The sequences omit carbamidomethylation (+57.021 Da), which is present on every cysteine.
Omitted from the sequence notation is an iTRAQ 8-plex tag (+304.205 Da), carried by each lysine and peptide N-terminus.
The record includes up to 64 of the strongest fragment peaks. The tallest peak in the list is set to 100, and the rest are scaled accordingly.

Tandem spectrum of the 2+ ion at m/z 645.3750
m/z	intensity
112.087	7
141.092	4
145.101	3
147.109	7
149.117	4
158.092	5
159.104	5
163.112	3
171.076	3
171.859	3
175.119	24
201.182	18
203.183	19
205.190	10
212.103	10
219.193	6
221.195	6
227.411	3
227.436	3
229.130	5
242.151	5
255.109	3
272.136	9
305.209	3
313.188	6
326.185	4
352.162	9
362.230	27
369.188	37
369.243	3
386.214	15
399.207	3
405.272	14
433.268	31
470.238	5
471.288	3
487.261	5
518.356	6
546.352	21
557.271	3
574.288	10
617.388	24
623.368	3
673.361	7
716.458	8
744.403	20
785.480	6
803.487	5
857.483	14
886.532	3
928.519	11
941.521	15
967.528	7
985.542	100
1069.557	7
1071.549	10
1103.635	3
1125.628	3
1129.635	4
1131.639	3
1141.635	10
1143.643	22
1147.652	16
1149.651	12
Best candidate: GAIAVSTPNR (99%)
Modified residues: only the fixed ones; Elemental formula: C48[13C]7H96N17[15N]O17; Error: -4.0 ppm; Explained intensity: 48%; Backbone bonds with an ion: 8 of 9; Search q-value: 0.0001; Observed mass: 1288.735 Da
Fragment assignments:
112.087 imm R-NH3
158.092 y1-NH3
175.119 y1
212.103 int(PN)
272.136 y2-NH3
305.209 tag ion
362.230 b1
369.188 y3-NH3
386.214 y3
405.272 a2
433.268 b2
470.238 y4-NH3
487.261 y4
518.356 a3
546.352 b3
557.271 y5-NH3
574.288 y5
617.388 b4
673.361 y6
716.458 b5
744.403 y7
785.480 b6-H2O
803.487 b6
857.483 y8
886.532 b7-H2O
928.519 y9

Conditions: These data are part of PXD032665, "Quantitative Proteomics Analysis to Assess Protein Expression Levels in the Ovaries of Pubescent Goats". Sample origin: Capra hircus. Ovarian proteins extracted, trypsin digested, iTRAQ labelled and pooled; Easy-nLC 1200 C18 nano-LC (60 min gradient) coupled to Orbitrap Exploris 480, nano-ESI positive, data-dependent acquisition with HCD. Sample details: strain: Anhui white goat; material: ovary; itraq mix: prepubertal and pubertal ovaries. Peptides were generated by digestion with trypsin.